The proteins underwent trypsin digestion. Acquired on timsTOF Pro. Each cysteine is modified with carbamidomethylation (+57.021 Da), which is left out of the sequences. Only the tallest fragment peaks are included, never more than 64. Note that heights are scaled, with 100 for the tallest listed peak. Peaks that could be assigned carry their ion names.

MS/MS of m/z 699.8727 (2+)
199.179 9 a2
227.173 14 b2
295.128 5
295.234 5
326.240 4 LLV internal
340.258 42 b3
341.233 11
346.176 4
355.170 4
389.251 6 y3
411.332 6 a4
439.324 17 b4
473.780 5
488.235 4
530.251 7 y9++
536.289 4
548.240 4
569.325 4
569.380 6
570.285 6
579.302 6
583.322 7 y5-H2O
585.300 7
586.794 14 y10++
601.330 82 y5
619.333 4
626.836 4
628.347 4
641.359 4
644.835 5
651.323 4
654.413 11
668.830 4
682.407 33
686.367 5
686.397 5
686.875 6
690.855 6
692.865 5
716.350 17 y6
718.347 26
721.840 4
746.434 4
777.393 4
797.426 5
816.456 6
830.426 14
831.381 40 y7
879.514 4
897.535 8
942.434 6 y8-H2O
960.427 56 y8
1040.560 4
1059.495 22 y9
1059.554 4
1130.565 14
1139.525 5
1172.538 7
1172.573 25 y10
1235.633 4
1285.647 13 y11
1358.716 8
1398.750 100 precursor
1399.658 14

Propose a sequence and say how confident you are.
ILLVEDDPDLTR (90%)